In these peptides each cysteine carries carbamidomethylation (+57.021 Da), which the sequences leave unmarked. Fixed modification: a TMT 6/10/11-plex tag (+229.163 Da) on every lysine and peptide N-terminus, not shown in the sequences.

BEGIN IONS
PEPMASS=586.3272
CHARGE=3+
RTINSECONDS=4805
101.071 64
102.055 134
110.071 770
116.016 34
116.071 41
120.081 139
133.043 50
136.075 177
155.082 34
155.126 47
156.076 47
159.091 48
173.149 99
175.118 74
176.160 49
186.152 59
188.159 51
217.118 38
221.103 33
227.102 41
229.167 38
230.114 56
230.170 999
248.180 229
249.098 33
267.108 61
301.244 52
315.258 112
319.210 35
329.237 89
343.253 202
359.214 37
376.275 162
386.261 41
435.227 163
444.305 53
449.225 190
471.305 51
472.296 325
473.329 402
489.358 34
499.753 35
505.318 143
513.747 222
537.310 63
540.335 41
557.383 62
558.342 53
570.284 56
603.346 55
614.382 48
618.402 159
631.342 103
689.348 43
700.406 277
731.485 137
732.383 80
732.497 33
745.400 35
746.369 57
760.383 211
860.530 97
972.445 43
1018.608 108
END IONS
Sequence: IAGCEHELLKE
Match probability: 99%
Formula: C71[13C]8H131N17[15N]2O23S | Calculated monoisotopic mass: 1755.9595 Da | Error: +0.2 ppm | Bond coverage: 7 of 10 | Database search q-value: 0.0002
Assignments: 505.318 y2 | 618.402 y3 | 731.485 y4 | 860.530 y5 | 343.253 b1 | 631.342 b4 | 760.383 b5 | 449.225 b6++ | 513.747 b7++ | 570.284 b8++ | 315.258 a1 | 603.346 a4 | 102.055 imm. E | 110.071 imm. H | 133.043 imm. C(cam) | 230.170 intact tag

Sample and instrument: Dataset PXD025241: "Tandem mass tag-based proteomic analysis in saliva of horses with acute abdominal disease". Sampled organism(s): Equus caballus. Conditions of this sample: material: saliva; mixed conditions: acute abdominal disease and healthy horses with pooled internal standard. The peptides come from proteins digested with trypsin. The instrument was Q Exactive Plus.